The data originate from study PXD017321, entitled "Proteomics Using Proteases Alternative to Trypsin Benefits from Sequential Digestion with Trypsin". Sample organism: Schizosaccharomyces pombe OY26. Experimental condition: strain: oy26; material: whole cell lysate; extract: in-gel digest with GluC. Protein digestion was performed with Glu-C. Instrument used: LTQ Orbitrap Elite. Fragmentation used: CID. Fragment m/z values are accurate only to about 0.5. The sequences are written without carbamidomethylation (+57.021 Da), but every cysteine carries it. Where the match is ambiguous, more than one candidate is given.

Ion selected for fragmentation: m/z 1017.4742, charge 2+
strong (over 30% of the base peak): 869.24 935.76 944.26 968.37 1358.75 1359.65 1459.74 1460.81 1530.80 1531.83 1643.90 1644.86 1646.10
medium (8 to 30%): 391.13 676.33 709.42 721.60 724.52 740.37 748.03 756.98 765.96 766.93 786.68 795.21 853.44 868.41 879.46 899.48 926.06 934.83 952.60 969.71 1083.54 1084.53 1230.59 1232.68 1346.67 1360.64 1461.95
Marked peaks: 391.13: y3+ +NEE, 676.33: y6+ +TAI, 868.41: y15++, 724.52: b7+, 853.44: b8+ +E, 968.37: b9+ +D, 1083.54: b10+ +D, 1230.59: b11+ +F, 1358.75: b12+ +Q, 1459.74: b13+ +T, 1530.80: b14+ +A, 765.96: b14++, 1643.90: b15+ +I, 879.46: b16++ +N, 944.26: b17++ +E, 1084.53: b10+ M+1, 1359.65: b12+ M+1, 1460.81: b13+ M+1, 1531.83: b14+ M+1, 1644.86: b15+ M+1
Best hit: IANPRATEDDFQTAINEE (0.99)
Modifications: none
Elemental formula: C85H132N24O34
Intensity explained: 69%
Bond coverage: 12 of 17
Source protein: Syntaxin-like protein psy1 (psy1, Q9USH7)